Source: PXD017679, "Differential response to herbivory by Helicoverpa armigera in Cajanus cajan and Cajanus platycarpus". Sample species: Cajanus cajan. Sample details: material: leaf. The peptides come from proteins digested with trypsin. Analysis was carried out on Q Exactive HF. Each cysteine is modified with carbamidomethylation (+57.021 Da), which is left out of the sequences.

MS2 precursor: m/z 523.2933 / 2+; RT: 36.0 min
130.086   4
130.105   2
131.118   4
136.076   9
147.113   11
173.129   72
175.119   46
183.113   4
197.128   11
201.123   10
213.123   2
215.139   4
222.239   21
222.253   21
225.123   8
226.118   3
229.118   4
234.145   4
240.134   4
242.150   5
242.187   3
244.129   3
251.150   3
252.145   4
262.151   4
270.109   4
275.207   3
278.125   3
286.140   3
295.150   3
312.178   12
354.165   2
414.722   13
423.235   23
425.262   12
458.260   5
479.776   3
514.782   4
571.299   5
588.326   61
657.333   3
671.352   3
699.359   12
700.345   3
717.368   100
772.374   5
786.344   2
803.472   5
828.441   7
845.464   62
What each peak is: y1 at 175.119; y2 at 312.178; y3 at 425.262; y4 at 588.326; y5 at 717.368; y6 at 845.464; y6 2+ at 423.235; y7 2+ at 479.776; b2 at 201.123; b4 at 458.260; y2-NH3 at 295.150; y4-NH3 at 571.299; y5-H2O at 699.359; y5-NH3 at 700.345; y6-NH3 at 828.441; y6-NH3 2+ at 414.722; b2-H2O at 183.113; a2 at 173.129; parent-NH3 2+ at 514.782; int LK at 242.187; int LH at 251.150; Imm-Y at 136.076
Putative peptide: SLKEYLHR
P(correct): 0.99
Monoisotopic mass: 1044.5716 Da; Precursor error: +0.4 ppm; Intensity explained: 76%; Cleavages seen: 7 of 7; Protein: threonine--tRNA ligase (KK1_012472, A0A151TGM6); Neutral mass: 1044.572 Da; Stretches of unproven order: none